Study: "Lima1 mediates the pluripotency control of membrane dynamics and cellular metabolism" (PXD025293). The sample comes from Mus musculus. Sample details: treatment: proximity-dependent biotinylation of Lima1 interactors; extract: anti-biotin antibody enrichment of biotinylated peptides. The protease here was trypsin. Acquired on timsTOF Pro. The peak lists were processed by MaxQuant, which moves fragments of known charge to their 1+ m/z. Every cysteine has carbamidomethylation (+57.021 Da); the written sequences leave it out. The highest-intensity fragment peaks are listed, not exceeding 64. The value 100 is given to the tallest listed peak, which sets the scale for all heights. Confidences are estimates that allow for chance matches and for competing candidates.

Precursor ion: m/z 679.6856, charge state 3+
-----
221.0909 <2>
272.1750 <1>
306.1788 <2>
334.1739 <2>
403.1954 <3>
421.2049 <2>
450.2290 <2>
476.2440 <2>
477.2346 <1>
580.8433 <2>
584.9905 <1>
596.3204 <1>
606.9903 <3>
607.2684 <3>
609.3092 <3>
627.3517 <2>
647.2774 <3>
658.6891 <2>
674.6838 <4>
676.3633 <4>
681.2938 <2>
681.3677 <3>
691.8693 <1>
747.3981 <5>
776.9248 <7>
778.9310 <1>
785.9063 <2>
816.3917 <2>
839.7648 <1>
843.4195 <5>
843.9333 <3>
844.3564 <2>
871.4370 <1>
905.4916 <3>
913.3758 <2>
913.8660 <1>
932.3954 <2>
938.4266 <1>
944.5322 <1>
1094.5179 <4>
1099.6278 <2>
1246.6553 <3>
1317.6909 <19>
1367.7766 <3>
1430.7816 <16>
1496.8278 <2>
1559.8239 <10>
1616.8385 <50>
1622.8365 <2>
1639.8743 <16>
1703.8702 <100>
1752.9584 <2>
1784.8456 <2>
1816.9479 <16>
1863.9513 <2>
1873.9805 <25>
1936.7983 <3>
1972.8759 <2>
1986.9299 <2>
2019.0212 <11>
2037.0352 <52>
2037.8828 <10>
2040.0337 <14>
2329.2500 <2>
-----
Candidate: YGISGELAM(ox)RPVASLSGGQK
Match confidence: firm
Modified residues: oxidation on M9; Elemental formula: C87H145N25O29S; Calculated mass: 2036.0361 Da; Share of listed intensity explained: 76%; Protein: ATP-binding cassette sub-family F member 3 (Abcf3, Q8K268); Protein positions: 597-616; Protein's organism: Mus musculus
Explained peaks:
221.09 b2+
306.18 a3+
334.17 b3+
403.20 b4-H2O+
421.20 b4+
476.24 y5+
607.27 b6+
676.36 y7+
747.40 y8+
843.42 y17-H2O++
843.93 y17-NH3++
938.43 b9+
1094.52 b10+
1099.63 y11+
1246.66 y12+
1317.69 y13+
1430.78 y14+
1559.82 y15+
1616.84 y16+
1639.87 y17-CH4SO+
1703.87 y17+
1752.96 y18-CH4SO+
1816.95 y18+
1873.98 y19+
2037.04 precursor+